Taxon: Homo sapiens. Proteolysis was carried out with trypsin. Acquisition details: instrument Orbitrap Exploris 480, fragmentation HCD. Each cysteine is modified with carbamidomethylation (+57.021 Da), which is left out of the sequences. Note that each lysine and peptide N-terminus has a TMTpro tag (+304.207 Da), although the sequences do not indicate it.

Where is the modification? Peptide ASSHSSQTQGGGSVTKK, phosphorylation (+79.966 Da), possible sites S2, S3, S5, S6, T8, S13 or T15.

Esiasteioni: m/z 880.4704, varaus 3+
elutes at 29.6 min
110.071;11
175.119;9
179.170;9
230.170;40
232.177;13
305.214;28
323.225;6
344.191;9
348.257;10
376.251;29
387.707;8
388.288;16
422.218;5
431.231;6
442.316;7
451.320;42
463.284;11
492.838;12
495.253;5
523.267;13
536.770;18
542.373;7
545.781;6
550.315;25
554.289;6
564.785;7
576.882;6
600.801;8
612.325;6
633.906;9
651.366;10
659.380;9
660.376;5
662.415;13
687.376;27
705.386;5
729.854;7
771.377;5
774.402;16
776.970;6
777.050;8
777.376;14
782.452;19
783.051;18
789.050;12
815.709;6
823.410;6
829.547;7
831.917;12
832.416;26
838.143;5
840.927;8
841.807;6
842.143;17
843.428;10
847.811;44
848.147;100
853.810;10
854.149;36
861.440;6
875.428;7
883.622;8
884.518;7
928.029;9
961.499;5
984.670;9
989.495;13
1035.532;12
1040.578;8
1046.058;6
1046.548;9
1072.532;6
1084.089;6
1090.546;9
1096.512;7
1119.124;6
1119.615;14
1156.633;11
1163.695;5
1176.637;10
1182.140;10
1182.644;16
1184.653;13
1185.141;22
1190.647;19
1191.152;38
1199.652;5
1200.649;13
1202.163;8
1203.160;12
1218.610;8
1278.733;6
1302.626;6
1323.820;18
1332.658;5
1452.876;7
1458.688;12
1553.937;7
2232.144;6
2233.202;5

The ion evidence from y(3)(2+) at 492.838, y(4)(2+) at 542.373 and y(3) at 984.670 matches a modified S13 and not a modification on T15. b(8)(2+) at 545.781, b(8) at 1090.546 and b(9) at 1218.610 will fit S13 but will not fit T8. Looking at b(7) at 989.495, b(8) at 1090.546 and b(9) at 1218.610, the match is with S13, not with S6. The modification lies on S13, hence ASSHSSQTQGGGS[Phospho]VTKK.

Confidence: 99%
Ion assignments:
451.320 y(1)
883.622 y(2)
442.316 y(2)(2+)
984.670 y(3)
492.838 y(3)(2+)
542.373 y(4)(2+)
376.251 b(1)
463.284 b(2)
550.315 b(3)
687.376 b(4)
344.191 b(4)(2+)
774.402 b(5)
387.707 b(5)(2+)
861.440 b(6)
989.495 b(7)
495.253 b(7)(2+)
1090.546 b(8)
545.781 b(8)(2+)
1218.610 b(9)
1332.658 b(11)
576.882 y(5)-H3PO4(2+)
633.906 y(7)-H3PO4(2+)
1323.820 y(8)-H3PO4
662.415 y(8)-H3PO4(2+)
776.970 y(10)-H3PO4(2+)
884.518 y(12)-H3PO4(2+)
928.029 y(13)-H3PO4(2+)
843.428 b(6)-H2O
422.218 b(6)-H2O(2+)
1072.532 b(8)-H2O
536.770 b(8)-H2O(2+)
600.801 b(9)-H2O(2+)
1458.688 b(13)-H3PO4
729.854 b(13)-H3PO4(2+)
1046.058 b(16)-H3PO4(2+)
348.257 a(1)
659.380 a(4)
961.499 a(7)
847.811 precursor-H3PO4(3+)
110.071 immonium H
305.214 tag ion
848.147 precursor-H3PO4(3+)+i